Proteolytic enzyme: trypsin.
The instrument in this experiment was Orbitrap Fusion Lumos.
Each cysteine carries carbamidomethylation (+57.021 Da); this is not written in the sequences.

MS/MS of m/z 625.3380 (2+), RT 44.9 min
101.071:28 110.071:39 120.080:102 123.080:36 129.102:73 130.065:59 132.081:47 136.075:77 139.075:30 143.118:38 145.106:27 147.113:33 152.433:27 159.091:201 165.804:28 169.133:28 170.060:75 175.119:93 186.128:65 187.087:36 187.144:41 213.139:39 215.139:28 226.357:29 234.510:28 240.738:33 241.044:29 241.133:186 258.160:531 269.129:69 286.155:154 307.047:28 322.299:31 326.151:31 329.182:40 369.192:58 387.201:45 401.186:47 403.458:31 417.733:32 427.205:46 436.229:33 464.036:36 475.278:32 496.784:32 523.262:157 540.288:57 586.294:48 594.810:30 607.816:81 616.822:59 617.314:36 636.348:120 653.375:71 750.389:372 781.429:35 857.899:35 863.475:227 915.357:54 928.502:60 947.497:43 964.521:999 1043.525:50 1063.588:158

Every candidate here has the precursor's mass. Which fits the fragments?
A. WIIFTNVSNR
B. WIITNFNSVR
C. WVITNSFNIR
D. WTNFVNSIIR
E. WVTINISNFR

Answer: E
Matched b and y ions by option: 2 for A, 2 for B, 6 for C, 2 for D and 10 for E.

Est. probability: 99%
Ions assigned:
964.521: y8
258.160: a2
750.389: y6
863.475: y7
159.091: Imm-W
1063.588: y9
523.262: y4
286.155: b2
636.348: y5
120.080: Imm-F
175.119: y1
616.822: prec-NH3++
369.192: b3-H2O
387.201: b3
947.497: y8-NH3
187.144: int. TI-CO
329.182: int. TIN
436.229: y3
215.139: int. TI
Probable co-eluting peptide: QM[Oxidation]GIIFQDFQLLHDR (3+), giving y3 427.205, y4 540.288, y5 653.375, y6 781.429, y7 928.502, y8 1043.525